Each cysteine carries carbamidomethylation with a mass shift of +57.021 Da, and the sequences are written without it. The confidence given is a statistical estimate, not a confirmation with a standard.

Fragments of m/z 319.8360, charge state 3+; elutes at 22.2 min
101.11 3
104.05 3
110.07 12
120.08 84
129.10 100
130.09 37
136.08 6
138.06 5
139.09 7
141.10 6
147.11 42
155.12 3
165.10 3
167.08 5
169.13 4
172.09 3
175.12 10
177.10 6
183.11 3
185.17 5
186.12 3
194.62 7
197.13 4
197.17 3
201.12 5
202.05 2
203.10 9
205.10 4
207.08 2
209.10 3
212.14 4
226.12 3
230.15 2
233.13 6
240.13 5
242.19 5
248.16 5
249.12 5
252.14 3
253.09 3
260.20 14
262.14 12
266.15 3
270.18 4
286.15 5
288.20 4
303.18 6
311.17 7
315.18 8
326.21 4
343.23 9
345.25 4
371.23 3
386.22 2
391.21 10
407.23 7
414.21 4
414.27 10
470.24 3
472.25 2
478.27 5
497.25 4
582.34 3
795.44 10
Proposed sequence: M(ox)KGFAM(ox)IK (confidence 99%)
PTMs: oxidation on M1 and oxidation on M6
Precursor error: +4.0 ppm
Explained intensity: 57%
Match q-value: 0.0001
Observed mass: 956.486 Da
Residues whose order the peaks leave open: M1-G3
Peak labels: 101.11 (Imm-K), 104.05 (Imm-M), 120.08 (Imm-F), 129.10 (y_1-H2O), 130.09 (y_1-NH3), 147.11 (y_1), 167.08 (b_3²⁺), 212.14 (b_2-CH4SO), 242.19 (y_2-H2O), 260.20 (y_2), 343.23 (y_3-CH4SO), 407.23 (y_3), 414.27 (y_4-CH4SO), 478.27 (y_4)

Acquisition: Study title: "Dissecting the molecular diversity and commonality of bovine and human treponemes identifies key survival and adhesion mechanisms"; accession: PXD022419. Sample conditions: material: cell pellet. Protease: trypsin. Data acquired on Q Exactive.